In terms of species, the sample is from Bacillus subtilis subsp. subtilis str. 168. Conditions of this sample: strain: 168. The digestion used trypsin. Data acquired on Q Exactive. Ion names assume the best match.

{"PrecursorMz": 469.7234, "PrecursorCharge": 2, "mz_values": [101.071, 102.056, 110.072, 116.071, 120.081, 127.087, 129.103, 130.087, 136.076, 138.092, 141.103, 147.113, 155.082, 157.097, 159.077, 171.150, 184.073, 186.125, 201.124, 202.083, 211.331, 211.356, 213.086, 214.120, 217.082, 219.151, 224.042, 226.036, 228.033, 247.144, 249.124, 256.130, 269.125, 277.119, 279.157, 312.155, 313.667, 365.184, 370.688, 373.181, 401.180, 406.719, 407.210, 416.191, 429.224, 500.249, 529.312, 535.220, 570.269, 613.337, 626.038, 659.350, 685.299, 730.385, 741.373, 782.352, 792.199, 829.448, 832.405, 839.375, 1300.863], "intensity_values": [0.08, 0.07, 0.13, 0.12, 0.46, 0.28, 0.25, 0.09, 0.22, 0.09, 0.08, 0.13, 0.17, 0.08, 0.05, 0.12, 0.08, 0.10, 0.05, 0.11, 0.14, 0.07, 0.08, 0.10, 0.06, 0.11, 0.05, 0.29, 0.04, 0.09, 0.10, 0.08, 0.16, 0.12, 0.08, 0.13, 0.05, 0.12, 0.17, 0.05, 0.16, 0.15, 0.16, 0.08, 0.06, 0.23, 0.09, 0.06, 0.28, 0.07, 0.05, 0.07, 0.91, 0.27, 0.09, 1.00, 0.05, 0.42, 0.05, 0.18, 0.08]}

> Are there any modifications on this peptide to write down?
Yes; deamidation on N4.

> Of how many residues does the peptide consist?
Number of residues: 8.

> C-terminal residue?
That is arginine (R).

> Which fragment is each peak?
407.210 (y3), 570.269 (y4), 685.299 (y5), 782.352 (y6), 839.375 (y7), 157.097 (b2), 129.103 (a2), 136.076 (Y immonium)

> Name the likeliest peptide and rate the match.
- VGPN(deam)YTMR 0.99

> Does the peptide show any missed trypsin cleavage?
Missed sites: 0.